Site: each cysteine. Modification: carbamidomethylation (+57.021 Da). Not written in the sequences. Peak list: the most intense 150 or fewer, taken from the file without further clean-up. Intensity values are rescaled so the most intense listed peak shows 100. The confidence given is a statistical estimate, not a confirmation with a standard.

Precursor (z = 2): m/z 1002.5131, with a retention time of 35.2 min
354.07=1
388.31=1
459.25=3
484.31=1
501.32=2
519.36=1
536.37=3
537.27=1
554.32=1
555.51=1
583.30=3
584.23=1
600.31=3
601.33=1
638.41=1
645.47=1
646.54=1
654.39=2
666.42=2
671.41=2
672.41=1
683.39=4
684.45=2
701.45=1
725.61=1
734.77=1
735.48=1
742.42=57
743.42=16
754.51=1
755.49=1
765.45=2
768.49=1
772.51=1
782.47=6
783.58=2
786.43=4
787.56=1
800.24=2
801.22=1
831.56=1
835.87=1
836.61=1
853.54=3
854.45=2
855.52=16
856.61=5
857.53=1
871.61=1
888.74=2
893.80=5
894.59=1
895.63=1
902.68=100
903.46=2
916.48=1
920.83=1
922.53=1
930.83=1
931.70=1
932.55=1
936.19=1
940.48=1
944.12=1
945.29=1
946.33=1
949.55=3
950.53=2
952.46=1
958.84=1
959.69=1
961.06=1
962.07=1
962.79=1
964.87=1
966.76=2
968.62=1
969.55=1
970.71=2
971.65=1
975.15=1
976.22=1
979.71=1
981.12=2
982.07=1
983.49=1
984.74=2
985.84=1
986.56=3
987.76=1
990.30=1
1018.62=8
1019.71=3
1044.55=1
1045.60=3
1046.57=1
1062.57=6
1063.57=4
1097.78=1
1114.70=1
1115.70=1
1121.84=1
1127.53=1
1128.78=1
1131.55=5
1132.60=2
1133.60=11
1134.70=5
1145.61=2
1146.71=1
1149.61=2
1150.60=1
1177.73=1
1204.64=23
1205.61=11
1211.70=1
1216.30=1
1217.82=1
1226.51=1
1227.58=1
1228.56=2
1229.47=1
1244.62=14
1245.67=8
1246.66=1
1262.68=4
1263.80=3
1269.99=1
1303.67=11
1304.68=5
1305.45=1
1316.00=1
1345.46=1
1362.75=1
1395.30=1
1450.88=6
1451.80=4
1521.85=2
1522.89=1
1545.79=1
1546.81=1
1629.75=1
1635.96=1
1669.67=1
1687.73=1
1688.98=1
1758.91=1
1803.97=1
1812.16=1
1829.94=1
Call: TVPANAFVADYLPGEAAAAR, high, 99%
Modifications: none
Formula: C90H138N24O28
Monoisotopic mass: 2003.0112 Da
Mass error: +0.2 ppm
Explained intensity: 69%
Bond coverage: 10 of 19
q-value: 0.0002
Measured neutral mass: 2003.012 Da
Residues the ladder does not order: T1-V2, P3-N5, P13-E15, A16-R20
Ion assignments: 459.25 is y5; 536.37 is b6-H2O; 683.39 is b7-H2O; 742.42 is y8; 743.42 is y8 13C; 782.47 is b8-H2O; 853.54 is b9-H2O; 855.52 is y9; 856.61 is y9 13C; 902.68 is y18^2+; 986.56 is b10; 1018.62 is y10; 1019.71 is y10 13C; 1131.55 is b11-H2O; 1133.60 is y11; 1134.70 is y11 13C; 1149.61 is b11; 1150.60 is b11 13C; 1204.64 is y12; 1205.61 is y12 13C; 1244.62 is b12-H2O; 1262.68 is b12; 1263.80 is b12 13C; 1303.67 is y13; 1304.68 is y13 13C; 1450.88 is y14; 1451.80 is y14 13C; 1521.85 is y15; 1522.89 is y15 13C

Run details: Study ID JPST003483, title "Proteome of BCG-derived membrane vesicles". organism=Mycobacterium tuberculosis variant bovis BCG. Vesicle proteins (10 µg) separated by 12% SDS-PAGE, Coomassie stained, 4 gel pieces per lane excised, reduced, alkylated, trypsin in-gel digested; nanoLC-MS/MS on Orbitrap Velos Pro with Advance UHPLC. The sample: strain: BCG; material: membrane vesicles; extract: SDS-PAGE in-gel tryptic digest. Digestion protease: trypsin. Instrument | LTQ Orbitrap Velos Pro. Fragments were measured at unit resolution, so match them within 0.5 m/z.